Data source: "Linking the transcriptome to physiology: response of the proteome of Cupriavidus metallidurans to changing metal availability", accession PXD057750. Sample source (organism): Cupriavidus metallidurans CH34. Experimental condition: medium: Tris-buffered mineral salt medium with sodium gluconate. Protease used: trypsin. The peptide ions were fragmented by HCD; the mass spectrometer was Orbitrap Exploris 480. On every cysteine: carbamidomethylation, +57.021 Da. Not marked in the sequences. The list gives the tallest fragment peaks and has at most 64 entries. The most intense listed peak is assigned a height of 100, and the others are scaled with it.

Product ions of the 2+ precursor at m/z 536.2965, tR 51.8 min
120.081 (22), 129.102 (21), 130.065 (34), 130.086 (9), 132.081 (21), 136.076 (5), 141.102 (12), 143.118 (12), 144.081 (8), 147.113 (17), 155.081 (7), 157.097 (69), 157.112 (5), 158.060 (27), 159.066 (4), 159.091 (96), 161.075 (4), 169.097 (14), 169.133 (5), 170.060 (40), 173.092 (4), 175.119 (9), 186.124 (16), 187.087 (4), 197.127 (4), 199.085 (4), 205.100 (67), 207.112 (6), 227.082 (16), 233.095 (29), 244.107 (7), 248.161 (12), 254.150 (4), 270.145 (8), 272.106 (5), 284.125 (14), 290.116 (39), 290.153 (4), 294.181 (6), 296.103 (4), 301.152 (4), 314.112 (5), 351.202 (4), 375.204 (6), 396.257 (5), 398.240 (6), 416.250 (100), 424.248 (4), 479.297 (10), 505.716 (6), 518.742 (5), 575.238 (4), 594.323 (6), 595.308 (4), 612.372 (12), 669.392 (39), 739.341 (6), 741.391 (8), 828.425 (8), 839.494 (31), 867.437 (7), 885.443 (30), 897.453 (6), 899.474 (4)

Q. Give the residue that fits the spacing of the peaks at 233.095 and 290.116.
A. With a residue mass of 57.021, glycine (G) matches the gap of 57.021.

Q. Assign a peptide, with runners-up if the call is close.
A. TMGIGPVPATK 0.99

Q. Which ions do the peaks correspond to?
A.
| m/z | ion |
|---|---|
| 129.10 | y_1-H2O |
| 130.09 | y_1-NH3 |
| 147.11 | y_1 |
| 205.10 | a_2 |
| 233.10 | b_2 |
| 248.16 | y_2 |
| 254.15 | int(GPV) |
| 270.15 | int(PAT) |
| 272.11 | b_3-H2O |
| 290.12 | b_3 |
| 294.18 | int(PVP) |
| 351.20 | int(GPVP) |
| 398.24 | y_4-H2O |
| 416.25 | y_4 |
| 612.37 | y_6 |
| 669.39 | y_7 |
| 839.49 | y_9 |

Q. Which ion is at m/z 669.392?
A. Peak m/z 669.392 -> y_7: the last 7 residues (GPVPATK), charge 1+.

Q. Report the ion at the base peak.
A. Ion: y_4. m/z: 416.250. Corresponds to the last 4 residues (PATK), charge 1+.

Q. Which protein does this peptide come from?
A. Acetyl-CoA acetyltransferase (bktB, Q1LNN1), residues 289 to 299.

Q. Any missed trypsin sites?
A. Zero.